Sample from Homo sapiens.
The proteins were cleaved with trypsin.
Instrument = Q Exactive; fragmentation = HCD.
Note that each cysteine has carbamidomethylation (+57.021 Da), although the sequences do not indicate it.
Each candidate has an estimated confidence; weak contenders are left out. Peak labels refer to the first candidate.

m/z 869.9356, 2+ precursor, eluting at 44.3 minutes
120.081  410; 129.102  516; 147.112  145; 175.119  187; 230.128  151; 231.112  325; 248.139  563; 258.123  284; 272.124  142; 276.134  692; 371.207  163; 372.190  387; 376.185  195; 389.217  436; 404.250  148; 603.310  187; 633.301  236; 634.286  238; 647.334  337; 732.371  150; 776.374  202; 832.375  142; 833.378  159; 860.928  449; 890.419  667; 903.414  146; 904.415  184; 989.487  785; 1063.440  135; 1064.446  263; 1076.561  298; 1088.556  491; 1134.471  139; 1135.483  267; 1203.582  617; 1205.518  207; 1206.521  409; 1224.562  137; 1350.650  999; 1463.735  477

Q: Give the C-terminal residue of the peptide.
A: Lysine, i.e. K.

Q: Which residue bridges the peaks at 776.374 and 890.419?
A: Gap 114.045: asparagine (N), residue mass 114.043.

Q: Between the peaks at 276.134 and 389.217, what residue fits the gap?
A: Delta = 113.083; match: leucine or isoleucine (L/I) (residue mass 113.084).

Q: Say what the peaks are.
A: y1 +K at 147.112, y3 +KE at 404.250, y6 +GGE at 647.334, y7 +E at 776.374, y8 +N at 890.419, y9 +V at 989.487, y10 +V at 1088.556, y11 +D at 1203.582, y12 +F at 1350.650, b2 +QF at 276.134, b3 +I at 389.217, y1-18 at 129.102, b2-18 at 258.123, b3-18 at 371.207, b3-17 at 372.190, b5-18 at 633.301, b5-17 at 634.286, a2 at 248.139, p-18^2 at 860.928, int(IFD) at 376.185, immonium F at 120.081

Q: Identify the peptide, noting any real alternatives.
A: {"QFIFDVVNEGGEKEK": "secure, 99%"}